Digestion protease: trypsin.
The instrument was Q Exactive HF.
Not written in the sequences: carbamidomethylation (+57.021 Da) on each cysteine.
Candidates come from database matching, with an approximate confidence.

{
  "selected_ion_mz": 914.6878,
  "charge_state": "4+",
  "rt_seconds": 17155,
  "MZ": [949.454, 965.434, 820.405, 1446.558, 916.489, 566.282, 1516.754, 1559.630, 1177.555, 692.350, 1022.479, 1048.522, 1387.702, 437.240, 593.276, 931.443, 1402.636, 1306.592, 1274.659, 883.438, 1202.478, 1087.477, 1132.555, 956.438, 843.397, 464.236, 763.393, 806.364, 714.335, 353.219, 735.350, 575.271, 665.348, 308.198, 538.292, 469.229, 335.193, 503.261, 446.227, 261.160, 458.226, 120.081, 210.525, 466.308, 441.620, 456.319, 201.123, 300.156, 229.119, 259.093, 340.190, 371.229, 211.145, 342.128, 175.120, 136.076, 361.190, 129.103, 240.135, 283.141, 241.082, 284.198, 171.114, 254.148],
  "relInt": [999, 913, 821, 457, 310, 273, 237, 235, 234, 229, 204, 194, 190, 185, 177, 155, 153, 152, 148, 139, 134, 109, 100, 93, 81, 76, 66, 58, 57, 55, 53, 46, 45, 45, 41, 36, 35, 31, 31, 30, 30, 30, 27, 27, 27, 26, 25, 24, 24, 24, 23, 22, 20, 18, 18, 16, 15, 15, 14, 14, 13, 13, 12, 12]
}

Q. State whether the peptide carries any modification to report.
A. No reportable modification.

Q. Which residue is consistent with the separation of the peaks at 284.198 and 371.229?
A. gap=87.031; residue=serine (S); residue mass=87.032

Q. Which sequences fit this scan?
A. LGLSIDEDDEELRAEEDLPPLEEVEGAVEETSK
Assignment confidence: almost certain, 99%

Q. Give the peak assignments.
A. y1-18 (129.103), b2 (171.114), internal-LS (201.123), internal-LP (211.145), internal-ID (229.119), internal-EE-18 (241.082), internal-EE (259.093), b3 (284.198), internal-AVE (300.156), internal-LPP (308.198), y3 (335.193), internal-PLE (340.190), b4-18 (353.219), b4 (371.229), internal-PPLE (437.240), y4-18 (446.227), y4 (464.236), b5-18 (466.308), internal-PLEE (469.229), internal-PPLEE (566.282), y5-18 (575.271), y5 (593.276), internal-PPLEEV (665.348), y6 (692.350), y7 (763.393), y8 (820.405), b8 (843.397), y9-18 (931.443), y9 (949.454), b17-18^2+ (956.438), b17^2+ (965.434), y10 (1048.522), b10 (1087.477), y11 (1177.555), y12 (1306.592), y13-17 (1402.636), y14 (1516.754)

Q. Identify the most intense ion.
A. That's y9 at m/z 949.454, in other words the last 9 residues (EGAVEETSK), charge 1+.

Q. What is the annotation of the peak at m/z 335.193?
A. You are looking at y3 at m/z 335.193, which corresponds to the last 3 residues (TSK), charge 1+.

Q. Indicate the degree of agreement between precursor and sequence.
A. The deviation from the calculated m/z of 914.6863 is +1.7 ppm.